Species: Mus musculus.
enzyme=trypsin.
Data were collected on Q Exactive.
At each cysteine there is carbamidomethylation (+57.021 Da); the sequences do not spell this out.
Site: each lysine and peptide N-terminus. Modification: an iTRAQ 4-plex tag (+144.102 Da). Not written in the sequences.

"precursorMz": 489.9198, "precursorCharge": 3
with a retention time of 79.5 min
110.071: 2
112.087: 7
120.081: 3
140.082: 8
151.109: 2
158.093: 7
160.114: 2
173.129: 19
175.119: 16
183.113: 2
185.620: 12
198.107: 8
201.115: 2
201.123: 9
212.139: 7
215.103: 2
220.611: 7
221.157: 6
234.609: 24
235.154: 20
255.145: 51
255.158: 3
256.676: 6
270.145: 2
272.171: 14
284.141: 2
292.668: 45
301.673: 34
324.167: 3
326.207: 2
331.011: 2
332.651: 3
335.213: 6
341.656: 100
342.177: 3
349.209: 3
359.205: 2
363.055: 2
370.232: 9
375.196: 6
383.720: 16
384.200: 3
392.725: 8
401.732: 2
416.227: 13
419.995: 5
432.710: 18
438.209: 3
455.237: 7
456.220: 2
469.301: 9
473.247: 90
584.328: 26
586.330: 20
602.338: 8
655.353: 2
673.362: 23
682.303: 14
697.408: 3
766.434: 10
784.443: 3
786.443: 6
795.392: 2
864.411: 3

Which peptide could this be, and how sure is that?
1. RS[Phospho]VDISLGGSPR 0.99

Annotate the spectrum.
* 112.087 = Imm-R-NH3
* 151.109 = b1(2+)
* 158.093 = y1-NH3
* 173.129 = internal IS-CO
* 175.119 = y1
* 183.113 = internal IS-H2O
* 185.620 = b2-H3PO4(2+)
* 201.123 = internal IS
* 215.103 = internal VD
* 234.609 = b2(2+)
* 235.154 = b3-H3PO4(2+)
* 255.145 = y2-NH3
* 272.171 = y2
* 284.141 = b3(2+)
* 292.668 = b4-H3PO4(2+)
* 332.651 = b4-H2O(2+)
* 341.656 = b4(2+)
* 342.177 = y3-NH3
* 349.209 = b5-H3PO4(2+)
* 359.205 = y3
* 370.232 = b2-H3PO4
* 392.725 = b6-H3PO4(2+)
* 416.227 = y4
* 432.710 = b6-H2O(2+)
* 455.237 = y5-H2O
* 456.220 = y5-NH3
* 469.301 = b3-H3PO4
* 473.247 = y5
* 584.328 = b4-H3PO4
* 586.330 = y6
* 655.353 = y7-H2O
* 673.362 = y7
* 682.303 = b4
* 697.408 = b5-H3PO4
* 784.443 = b6-H3PO4
* 786.443 = y8
* 795.392 = b5
* 864.411 = b6-H2O

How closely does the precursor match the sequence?
From the calculated m/z, 489.9194, an error of +0.8 ppm follows.